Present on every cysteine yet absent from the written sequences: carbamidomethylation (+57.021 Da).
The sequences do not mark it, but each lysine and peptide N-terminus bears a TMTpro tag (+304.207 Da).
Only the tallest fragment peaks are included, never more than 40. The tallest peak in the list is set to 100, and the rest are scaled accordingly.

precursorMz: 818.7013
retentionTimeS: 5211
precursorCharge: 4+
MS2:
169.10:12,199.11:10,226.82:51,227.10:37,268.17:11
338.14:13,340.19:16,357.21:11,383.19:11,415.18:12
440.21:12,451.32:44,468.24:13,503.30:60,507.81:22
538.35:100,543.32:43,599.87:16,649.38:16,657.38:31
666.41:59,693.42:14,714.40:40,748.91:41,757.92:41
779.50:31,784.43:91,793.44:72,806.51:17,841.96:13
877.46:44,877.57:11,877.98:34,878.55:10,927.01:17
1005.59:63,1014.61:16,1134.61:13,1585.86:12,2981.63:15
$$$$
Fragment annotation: y1 +K (451.32), y2 +S (538.35), y3 +Q (666.41), y4 +L (779.50), y6 +PE (1005.59), y6²⁺ (503.30), b4 (693.42), b5 +I (806.51), b7 +AH (1014.61), b7²⁺ (507.81), b8²⁺ +A (543.32), b9²⁺ +L (599.87), b10²⁺ +D (657.38), b11²⁺ +N (714.40), b12²⁺ +S (757.92), b13 +A (1585.86), b13²⁺ (793.44), b14²⁺ +P (841.96), b16²⁺ +AV (927.01), y3-NH3 (649.38), b12-H2O²⁺ (748.91), b13-H2O²⁺ (784.43), AP internal (169.10), EP-CO internal (199.11), EP internal (227.10), PAV internal (268.17), IEP internal (340.19), PAVD internal (383.19), DGIE internal (415.18), PAVDG internal (440.21), PELQ internal (468.24)
Proposed peptide: LGFAIAHALDNSAPAVDGIEPELQSK, 99%
Elemental formula: C134[13C]14H237N33[15N]4O45
Theoretical neutral mass: 3270.7745 Da
Intensity explained: 83%
Bonds covered: 16 of 25
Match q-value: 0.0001
Order not shown by the fragments: L1-A4, A6-H7, A15-V16, D17-E20, P21-E22

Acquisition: Digestion of the proteins employed trypsin. Instrument of acquisition: Orbitrap Fusion Lumos.